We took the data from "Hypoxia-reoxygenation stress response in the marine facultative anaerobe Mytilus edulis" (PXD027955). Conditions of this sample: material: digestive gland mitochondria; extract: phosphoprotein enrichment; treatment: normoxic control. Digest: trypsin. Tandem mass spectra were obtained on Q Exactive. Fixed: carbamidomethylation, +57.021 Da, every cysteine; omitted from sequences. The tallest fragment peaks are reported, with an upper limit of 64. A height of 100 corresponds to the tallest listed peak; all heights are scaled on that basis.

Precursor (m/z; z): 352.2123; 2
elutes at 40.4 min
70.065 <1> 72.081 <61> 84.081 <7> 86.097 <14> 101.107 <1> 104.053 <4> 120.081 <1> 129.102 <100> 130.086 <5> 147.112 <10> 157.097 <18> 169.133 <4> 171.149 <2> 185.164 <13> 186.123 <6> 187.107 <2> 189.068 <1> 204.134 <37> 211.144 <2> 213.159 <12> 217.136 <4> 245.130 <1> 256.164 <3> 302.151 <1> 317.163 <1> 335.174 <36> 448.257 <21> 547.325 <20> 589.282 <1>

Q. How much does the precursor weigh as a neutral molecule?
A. The calculation (m/z − 1.00728) × 2 returns 702.410 Da.

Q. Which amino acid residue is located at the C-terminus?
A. Residue: lysine (K).

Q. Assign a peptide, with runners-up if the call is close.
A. GVVLMGK, probability 99%

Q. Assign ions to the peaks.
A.
72.081: V immonium
84.081: K-NH3 immonium
86.097: L/I immonium
101.107: K immonium
104.053: M immonium
129.102: a2
130.086: y1-NH3
147.112: y1
157.097: b2
185.164: internal VL-CO
186.123: y2-H2O
187.107: y2-NH3
189.068: internal MG
204.134: y2
213.159: internal VL
217.136: internal LM-CO
245.130: internal LM
256.164: b3
302.151: internal LMG
317.163: y3-H2O
335.174: y3
448.257: y4
547.325: y5

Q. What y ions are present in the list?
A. y1, y2, y3, y4 and y5.

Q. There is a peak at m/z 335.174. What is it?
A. At m/z 335.174 the ion is y3, which denotes the last 3 residues (MGK), charge 1+.

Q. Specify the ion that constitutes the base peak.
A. The peak at m/z 129.102 comes from a2, that is, the first 2 residues (GV), charge 1+, minus CO.

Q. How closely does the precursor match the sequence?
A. The computed m/z is 352.2122; the error is therefore +0.3 ppm.